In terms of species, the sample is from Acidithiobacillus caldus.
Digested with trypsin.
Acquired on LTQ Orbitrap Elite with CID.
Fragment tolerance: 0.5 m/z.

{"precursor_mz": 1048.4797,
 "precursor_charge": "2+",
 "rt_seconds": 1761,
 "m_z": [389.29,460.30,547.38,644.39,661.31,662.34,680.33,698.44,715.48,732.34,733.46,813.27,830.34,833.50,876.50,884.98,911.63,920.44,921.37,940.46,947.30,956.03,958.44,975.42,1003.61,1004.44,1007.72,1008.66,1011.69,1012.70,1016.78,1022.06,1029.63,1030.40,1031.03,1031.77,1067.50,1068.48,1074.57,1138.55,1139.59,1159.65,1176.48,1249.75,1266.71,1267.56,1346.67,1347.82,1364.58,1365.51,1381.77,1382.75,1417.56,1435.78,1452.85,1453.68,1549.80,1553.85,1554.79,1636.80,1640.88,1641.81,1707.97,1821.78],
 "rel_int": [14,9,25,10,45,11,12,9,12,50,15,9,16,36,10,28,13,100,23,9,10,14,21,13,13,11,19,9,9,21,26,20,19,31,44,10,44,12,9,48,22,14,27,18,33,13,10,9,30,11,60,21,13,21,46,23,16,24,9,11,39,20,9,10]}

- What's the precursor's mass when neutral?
  From (m/z − 1.00728) × 2 we get 2094.945 Da.

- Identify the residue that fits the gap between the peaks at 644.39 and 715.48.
  Delta = 71.09; match: alanine (A) (residue mass 71.04).

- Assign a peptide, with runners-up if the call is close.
  ANAAQSTADQAM(+15.99)STANSANQK
Confidence: 90%

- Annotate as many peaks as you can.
    389.29 y3
  460.30 y4
  547.38 y5
  644.39 b7
  661.31 y6
  662.34 y6 M+1
  698.44 b8-NH3
  715.48 b8
  732.34 y7
  733.46 y7 M+1
  813.27 b9-NH3
  830.34 b9
  833.50 y8
  884.98 y17++
  920.44 y9
  921.37 y9 M+1
  940.46 b10-H2O
  956.03 y19++
  958.44 b10
  1029.63 b11
  1067.50 y10
  1068.48 y10 M+1
  1138.55 y11
  1139.59 y11 M+1
  1159.65 b12-NH3
  1176.48 b12
  1266.71 y12
  1267.56 y12 M+1
  1346.67 b14-H2O
  1347.82 b14-H2O M+1
  1364.58 b14
  1365.51 b14 M+1
  1381.77 y13
  1382.75 y13 M+1
  1417.56 b15-H2O
  1435.78 b15
  1452.85 y14
  1453.68 y14 M+1
  1549.80 b16
  1553.85 y15
  1554.79 y15 M+1
  1636.80 b17
  1640.88 y16
  1641.81 y16 M+1
  1707.97 b18
  1821.78 b19

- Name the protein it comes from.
  Lipoprotein (BAE27_07900, A0A1E7YZ59), residues 63 to 83.

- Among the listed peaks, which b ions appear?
  b7, b8, b9, b10, b11, b12, b14, b15, b16, b17, b18 and b19.

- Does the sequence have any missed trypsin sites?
  No site was missed.